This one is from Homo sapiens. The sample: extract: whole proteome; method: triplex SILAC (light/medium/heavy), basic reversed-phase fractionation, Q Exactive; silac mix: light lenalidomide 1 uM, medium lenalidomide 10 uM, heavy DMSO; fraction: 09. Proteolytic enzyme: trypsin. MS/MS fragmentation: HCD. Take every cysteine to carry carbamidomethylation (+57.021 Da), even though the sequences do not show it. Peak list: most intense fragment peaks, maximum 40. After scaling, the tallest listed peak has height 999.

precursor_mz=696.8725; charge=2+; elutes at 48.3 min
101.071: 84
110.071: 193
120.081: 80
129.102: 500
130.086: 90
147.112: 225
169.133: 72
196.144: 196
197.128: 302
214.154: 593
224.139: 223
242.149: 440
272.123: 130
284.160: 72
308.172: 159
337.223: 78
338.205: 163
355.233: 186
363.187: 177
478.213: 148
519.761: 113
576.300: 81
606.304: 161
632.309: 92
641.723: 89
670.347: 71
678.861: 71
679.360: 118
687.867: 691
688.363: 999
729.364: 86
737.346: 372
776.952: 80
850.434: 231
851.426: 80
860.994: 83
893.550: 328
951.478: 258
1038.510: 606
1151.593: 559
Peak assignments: [(147.11, "y1 +K"), (363.19, "y3 +SE"), (478.21, "y4 +D"), (606.30, "y5 +K"), (737.35, "y6 +M"), (850.43, "y7 +I"), (951.48, "y8 +T"), (1038.51, "y9 +S"), (519.76, "y9++"), (1151.59, "y10 +L"), (576.30, "y10++"), (242.15, "b2 +QL"), (355.23, "b3 +L"), (129.10, "y1-H2O"), (130.09, "y1-NH3"), (224.14, "b2-H2O"), (337.22, "b3-H2O"), (338.21, "b3-NH3"), (101.07, "a1"), (214.15, "a2"), (687.87, "precursor-H2O++"), (688.36, "precursor-NH3++")]
Matches:
- QLLSTIMKDSEK (confidence 99%)
Mods: none
Precursor error: -1.8 ppm
Bond coverage: 9 of 11
Order not fixed by the main ion series: Q1-L2, S10-E11